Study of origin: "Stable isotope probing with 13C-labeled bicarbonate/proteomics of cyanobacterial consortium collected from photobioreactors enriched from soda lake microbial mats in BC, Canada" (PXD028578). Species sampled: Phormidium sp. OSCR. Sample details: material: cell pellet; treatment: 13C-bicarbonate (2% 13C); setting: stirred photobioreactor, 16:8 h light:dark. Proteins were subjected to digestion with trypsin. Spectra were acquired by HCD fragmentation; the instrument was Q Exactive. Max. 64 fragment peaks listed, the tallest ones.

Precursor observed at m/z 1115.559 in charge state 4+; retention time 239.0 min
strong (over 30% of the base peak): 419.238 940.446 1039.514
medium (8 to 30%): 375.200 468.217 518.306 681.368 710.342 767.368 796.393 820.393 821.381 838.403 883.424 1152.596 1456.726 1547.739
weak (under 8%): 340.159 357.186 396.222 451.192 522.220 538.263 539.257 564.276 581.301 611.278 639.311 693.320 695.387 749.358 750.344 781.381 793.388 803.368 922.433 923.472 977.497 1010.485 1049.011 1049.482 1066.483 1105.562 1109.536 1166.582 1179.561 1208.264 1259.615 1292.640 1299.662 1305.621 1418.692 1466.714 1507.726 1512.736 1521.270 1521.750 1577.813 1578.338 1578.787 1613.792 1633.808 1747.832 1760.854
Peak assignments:
419.238: y3
518.306: y4
681.368: y5
796.393: y6
883.424: y7
940.446: y8
1039.514: y9
1152.596: y10
1299.662: y11
781.381: y13^2
1521.270: y26^2
1577.813: y27^2
375.200: b3
538.263: b4
639.311: b5
767.368: b7
838.403: b8
1305.621: b12
1418.692: b13
1547.739: b14
922.433: y8-H2O
357.186: b3-H2O
749.358: b7-H2O
750.344: b7-NH3
820.393: b8-H2O
821.381: b8-NH3
340.159: int(PNQ)
468.217: int(PNQQ)
581.301: int(PNQQI)
710.342: int(PNQQIE)
Match: NIFYTGAAPNQQIEPAVDWLLENKGKDFFLVGSDYVFPR
Posterior probability: 0.90
Other contenders: nothing close
PTMs: none; Chemical formula: C209H304N50O59; Monoisotopic mass: 4458.2325 Da; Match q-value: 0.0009; Source protein: Urea ABC transporter substrate-binding protein (NIES30_07575, A0A1U7J7I1); Location: 160-198; Neutral mass: 4458.207 Da